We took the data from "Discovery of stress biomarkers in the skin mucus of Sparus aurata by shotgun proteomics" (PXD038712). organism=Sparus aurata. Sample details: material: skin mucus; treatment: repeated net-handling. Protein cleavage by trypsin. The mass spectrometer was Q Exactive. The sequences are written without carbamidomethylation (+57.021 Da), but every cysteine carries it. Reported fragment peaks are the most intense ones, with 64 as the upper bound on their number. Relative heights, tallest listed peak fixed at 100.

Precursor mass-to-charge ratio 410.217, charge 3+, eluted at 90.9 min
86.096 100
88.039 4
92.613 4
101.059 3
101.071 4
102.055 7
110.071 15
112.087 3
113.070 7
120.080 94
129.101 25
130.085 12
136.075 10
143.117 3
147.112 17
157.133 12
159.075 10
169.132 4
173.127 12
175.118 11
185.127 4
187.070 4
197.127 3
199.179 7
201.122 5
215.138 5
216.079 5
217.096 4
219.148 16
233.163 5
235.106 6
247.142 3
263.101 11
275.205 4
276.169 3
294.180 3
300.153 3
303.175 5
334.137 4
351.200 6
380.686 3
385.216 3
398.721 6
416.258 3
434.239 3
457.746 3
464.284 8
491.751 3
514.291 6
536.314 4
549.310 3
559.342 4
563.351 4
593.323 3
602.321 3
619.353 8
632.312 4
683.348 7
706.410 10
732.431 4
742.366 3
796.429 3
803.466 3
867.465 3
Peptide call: VFDAIM[+15.9949]NFKK
Probability: 0.99
Also possible: none close
Formula: C57H89N13O15S | Theoretical neutral mass: 1227.6322 Da | Bond coverage: 7 of 9 | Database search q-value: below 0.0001 | Measured neutral mass: 1227.629 Da
Peak annotations: 86.096 is imm(L/I), 88.039 is imm(D), 120.080 is imm(F), 129.101 is y1-H2O, 130.085 is y1-NH3, 147.112 is y1, 157.133 is internal AI-CO, 159.075 is internal DA-CO, 185.127 is internal AI, 187.070 is internal DA, 219.148 is a2, 235.106 is internal FD-CO, 247.142 is b2, 263.101 is internal FD, 275.205 is y2, 276.169 is internal FK, 300.153 is internal DAI, 334.137 is internal FDA, 398.721 is y6^2+, 434.239 is y7^2+, 491.751 is y8^2+, 536.314 is y4, 619.353 is y5-CH4SO, 683.348 is y5, 732.431 is y6-CH4SO, 796.429 is y6, 803.466 is y7-CH4SO, 867.465 is y7